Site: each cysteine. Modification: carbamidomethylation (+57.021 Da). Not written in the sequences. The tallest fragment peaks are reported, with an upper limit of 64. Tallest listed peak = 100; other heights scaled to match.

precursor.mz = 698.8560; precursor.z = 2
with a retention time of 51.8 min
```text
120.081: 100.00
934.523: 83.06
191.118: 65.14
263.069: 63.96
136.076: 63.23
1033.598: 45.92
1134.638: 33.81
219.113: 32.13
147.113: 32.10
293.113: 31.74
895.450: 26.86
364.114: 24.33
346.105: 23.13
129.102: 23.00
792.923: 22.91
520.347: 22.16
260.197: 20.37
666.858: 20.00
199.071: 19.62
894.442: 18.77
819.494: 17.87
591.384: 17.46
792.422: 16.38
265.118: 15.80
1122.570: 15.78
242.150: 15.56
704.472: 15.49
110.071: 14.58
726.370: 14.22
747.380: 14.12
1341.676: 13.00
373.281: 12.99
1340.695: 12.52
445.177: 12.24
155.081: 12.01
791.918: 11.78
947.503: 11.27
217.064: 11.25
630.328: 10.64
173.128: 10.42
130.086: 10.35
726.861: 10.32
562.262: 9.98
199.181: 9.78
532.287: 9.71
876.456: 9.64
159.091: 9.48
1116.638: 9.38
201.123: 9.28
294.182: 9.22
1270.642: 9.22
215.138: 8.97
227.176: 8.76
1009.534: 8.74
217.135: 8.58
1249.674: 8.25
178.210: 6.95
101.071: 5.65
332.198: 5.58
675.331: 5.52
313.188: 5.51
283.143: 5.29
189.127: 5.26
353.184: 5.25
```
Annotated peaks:
imm. F	120.08
y1-H2O	129.10
y1-NH3	130.09
y1	147.11
internal TV-CO	173.13
internal AF-CO	191.12
b2-CH4SO	199.07
internal LL-CO	199.18
internal TV	201.12
internal AF	219.11
internal LL	227.18
y2	260.20
b2	263.07
internal LAF	332.20
b3-H2O	346.11
b3	364.11
y3	373.28
b4-H2O	445.18
y4	520.35
y5	591.38
precursor-CH4SO++	666.86
y6	704.47
y7	819.49
y8	934.52
y9	1033.60
y10-H2O	1116.64
y10	1134.64
y11	1249.67
Best match: M(ox)DTVDDLAFLLK (prob. 99%)
PTMs: oxidation on M1 | Precursor error: +1.3 ppm | Matched intensity: 61% | Bonds covered: 11 of 11 | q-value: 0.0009 | Peptide ends: one end was not made by the enzyme | Residues the ladder does not order: none

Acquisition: Conditions of this sample: run type: standard; material: synthetic tryptic peptide pool. Acquisition: HCD on Orbitrap Fusion ETD. These are synthetic peptides, not a digest.